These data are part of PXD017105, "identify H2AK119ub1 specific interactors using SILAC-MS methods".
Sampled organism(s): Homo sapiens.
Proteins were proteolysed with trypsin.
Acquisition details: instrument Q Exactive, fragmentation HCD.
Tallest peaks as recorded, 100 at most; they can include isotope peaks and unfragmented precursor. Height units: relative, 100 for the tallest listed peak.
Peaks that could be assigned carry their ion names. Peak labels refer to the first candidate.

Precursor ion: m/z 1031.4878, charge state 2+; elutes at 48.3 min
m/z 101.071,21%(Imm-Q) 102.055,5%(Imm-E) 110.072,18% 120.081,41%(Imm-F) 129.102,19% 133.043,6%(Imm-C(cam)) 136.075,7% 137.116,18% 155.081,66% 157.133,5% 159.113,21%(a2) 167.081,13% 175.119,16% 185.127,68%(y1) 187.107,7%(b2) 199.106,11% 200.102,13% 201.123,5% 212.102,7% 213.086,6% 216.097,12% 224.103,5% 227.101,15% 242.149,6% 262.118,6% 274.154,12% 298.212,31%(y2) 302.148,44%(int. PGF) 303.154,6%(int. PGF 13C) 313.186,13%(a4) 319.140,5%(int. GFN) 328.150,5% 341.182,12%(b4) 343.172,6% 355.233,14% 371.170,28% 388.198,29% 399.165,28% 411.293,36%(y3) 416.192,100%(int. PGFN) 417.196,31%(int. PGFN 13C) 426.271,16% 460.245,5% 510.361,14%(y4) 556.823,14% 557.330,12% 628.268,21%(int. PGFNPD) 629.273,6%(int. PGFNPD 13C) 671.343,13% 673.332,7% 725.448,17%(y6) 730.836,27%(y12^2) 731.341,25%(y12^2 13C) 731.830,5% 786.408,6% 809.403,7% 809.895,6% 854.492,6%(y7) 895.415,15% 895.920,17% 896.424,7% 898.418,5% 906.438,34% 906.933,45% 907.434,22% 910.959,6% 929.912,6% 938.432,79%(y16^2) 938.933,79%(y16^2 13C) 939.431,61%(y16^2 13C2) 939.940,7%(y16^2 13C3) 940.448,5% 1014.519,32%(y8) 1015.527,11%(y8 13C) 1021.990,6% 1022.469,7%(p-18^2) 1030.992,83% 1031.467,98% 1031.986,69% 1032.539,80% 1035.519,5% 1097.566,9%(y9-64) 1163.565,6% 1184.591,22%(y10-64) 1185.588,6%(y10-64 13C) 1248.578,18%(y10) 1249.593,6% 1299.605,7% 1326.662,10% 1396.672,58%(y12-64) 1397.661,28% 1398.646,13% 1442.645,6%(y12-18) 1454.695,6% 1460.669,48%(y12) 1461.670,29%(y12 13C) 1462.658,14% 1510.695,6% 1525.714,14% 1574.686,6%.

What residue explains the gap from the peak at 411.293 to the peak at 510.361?
Gap 99.068: valine (V), residue mass 99.068.

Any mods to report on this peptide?
Yes, as follows: oxidation on M10, carbamidomethylation on C11 and a heavy SILAC label on R18.

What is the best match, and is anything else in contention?
SVPGFNPDSM(+15.99)C(+57.02)ESQVIIR(+10.01)
Estimated confidence: firm, 99%

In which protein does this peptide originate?
DNA-directed RNA polymerase I subunit RPA1 (POLR1A, O95602), residues 723 to 740.

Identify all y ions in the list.
y1, y2, y3, y4, y6, y7, y8, y10, y12 and y16.